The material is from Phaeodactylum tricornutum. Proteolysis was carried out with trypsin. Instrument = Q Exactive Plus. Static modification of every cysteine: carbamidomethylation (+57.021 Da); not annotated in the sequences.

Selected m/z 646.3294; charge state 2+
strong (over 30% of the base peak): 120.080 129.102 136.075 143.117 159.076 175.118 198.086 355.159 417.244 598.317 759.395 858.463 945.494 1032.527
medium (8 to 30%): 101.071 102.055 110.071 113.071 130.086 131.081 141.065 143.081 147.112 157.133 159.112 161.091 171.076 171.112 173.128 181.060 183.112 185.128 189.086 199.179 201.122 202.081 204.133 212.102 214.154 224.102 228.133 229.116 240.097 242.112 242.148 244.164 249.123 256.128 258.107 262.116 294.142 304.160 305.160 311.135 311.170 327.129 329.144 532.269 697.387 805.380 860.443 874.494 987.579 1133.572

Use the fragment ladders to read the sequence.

The neutral mass of the precursor (m/z 646.3294, 2+) is 1290.644 Da.

We read the y series from the C-terminus, starting from water plus a proton (19.018):
y1 175.118: +156.100 = R
y2 304.160: +129.042 = E
y3 417.244: +113.084 = L/I
y4 532.269: +115.025 = D
y6 759.395: +227.126 = a gap that fits A + R, or L/I + N, or Q + V (order open)
y7 858.463: +99.068 = V
y8 945.494: +87.031 = S
y9 1032.527: +87.033 = S
y10 1133.572: +101.045 = T
Last y -> MH+ (whole peptide): 158.08 = a gap that fits A + S, or G + T (order open)

Sequence with mass gaps: {158.08}TSSV{227.126}DLER. L is written for L/I.

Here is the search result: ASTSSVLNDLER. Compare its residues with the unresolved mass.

158.08 Da is AS, whose residues add up to 158.069.
227.126 Da is LN, whose residues add up to 227.127.
Calculated mass 1290.642 Da; observed 1290.644 Da.

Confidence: near certain, 99%
Fragment annotation: 102.055 -> imm. E, 131.081 -> a2, 141.065 -> b2-H2O, 159.076 -> b2, 175.118 -> y1, 242.112 -> b3-H2O, 304.160 -> y2, 329.144 -> b4-H2O, 417.244 -> y3, 532.269 -> y4, 759.395 -> y6, 858.463 -> y7, 945.494 -> y8, 1032.527 -> y9, 1133.572 -> y10